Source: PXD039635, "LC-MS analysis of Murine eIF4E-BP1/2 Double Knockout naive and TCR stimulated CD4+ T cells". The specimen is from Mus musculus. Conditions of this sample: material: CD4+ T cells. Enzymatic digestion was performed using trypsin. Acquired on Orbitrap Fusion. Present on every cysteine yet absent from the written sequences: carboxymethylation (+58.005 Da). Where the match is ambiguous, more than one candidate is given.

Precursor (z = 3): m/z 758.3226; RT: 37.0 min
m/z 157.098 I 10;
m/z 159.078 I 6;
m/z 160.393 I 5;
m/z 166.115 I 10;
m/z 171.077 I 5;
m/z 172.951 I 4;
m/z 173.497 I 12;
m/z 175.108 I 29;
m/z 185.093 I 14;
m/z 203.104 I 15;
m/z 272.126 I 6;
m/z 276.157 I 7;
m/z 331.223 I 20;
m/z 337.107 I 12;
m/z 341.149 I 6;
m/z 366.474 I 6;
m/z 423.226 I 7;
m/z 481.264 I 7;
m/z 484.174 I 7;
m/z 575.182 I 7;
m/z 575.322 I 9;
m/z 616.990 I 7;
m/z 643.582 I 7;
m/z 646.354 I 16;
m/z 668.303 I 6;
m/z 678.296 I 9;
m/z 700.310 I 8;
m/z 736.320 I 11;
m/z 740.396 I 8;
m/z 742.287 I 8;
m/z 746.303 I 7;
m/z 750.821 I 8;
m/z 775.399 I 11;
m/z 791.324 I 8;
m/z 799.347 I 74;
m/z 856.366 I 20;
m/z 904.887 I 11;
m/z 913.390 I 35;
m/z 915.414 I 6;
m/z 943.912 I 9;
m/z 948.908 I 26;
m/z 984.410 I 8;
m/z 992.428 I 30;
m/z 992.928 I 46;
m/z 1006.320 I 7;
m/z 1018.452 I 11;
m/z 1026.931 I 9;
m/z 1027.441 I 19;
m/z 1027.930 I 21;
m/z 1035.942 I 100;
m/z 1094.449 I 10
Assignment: TTSSANNPNLMYQDECDRR, 0.90
Molecular formula: C89H141N29O37S2; Precursor error: -1.1 ppm; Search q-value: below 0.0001; Protein: Probable ATP-dependent RNA helicase DDX17 (Ddx17, Q501J6); Observed mass: 2271.946 Da; Residues whose order the peaks leave open: N9-D17
Interpreted peaks: y17^2+ 1035.942, y12^2+ 799.347, y16^2+ isotope 992.928, y14^2+ 913.390, y16^2+ 992.428, a2 175.108, y15^2+ 948.908, y2 331.223, y13^2+ 856.366, y17-H2O^2+ isotope 1027.441, b2 203.104, b2-H2O 185.093, y14-NH3^2+ 904.887, y2^2+ 166.115, y17-H2O^2+ 1026.931, y11^2+ 750.821, b3-H2O 272.126, internal-SA 159.078